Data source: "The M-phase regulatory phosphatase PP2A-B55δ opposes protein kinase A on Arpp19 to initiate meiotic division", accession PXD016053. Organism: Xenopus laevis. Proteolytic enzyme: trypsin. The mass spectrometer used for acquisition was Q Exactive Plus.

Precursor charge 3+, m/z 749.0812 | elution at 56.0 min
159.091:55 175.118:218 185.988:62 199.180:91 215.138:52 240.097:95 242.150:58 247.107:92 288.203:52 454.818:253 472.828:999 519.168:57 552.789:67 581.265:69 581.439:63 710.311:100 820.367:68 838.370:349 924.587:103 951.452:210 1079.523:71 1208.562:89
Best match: KLLLLQSQIEQLQEENYR
Match probability: 99%
Modifications: none | Chemical formula: C99H165N27O32 | Precursor error: +4.6 ppm | Neutral mass: 2244.222 Da | Residues the ladder does not order: K1-L5, Q6-Q8, E15-Y17
Identified fragments: 838.370 y6, 175.118 y1, 951.452 y7, 924.587 b8, 710.311 y5, 1208.562 y9, 1079.523 y8, 581.265 y4, 820.367 y6-H2O, 581.439 b5, 242.150 internal-LQ